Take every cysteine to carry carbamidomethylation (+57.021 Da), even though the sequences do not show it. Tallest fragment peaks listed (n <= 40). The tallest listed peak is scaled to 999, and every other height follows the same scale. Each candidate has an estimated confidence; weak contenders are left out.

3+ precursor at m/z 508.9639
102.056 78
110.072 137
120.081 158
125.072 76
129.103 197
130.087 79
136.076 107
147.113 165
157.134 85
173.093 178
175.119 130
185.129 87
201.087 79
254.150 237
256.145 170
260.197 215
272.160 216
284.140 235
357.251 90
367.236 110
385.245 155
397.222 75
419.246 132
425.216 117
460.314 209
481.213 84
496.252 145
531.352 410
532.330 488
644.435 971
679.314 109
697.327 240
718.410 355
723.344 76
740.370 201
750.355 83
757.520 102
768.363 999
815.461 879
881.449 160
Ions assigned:
110.072 → immonium H
129.103 → y(1)-H2O
130.087 → y(1)-NH3
147.113 → y(1)
157.134 → int AI-CO
185.129 → int AI
254.150 → int IAS-H2O
260.197 → y(2)
272.160 → int IAS
385.245 → int IIAS
397.222 → a(4)
425.216 → b(4)
460.314 → y(4)
496.252 → b(5)
531.352 → y(5)
644.435 → y(6)
679.314 → b(7)-H2O
697.327 → b(7)
740.370 → a(8)
750.355 → b(8)-H2O
757.520 → y(7)
768.363 → b(8)
881.449 → b(9)
Peptide call: TSVHASNAIIASLLK
Estimated confidence: firm
PTMs: none
Formula: C67H117N19O21
Monoisotopic mass: 1523.8671 Da
Explained intensity: 61%
Bond coverage: 9 of 14
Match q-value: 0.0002
Protein: Tb-292 membrane associated protein (Tb03.5L5.760, Q580S2)
Residues: 1219-1233
Precursor neutral mass: 1523.870 Da
Order taken from the database: T1-H4, S6-N7, S12-L13

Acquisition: Sampled organism(s): Trypanosoma brucei. Recorded for this sample: material: cells; time: bloodstream form. Digested with trypsin. Measurements were performed with Q Exactive as the instrument. Note that fragments of known charge are reported as if singly charged.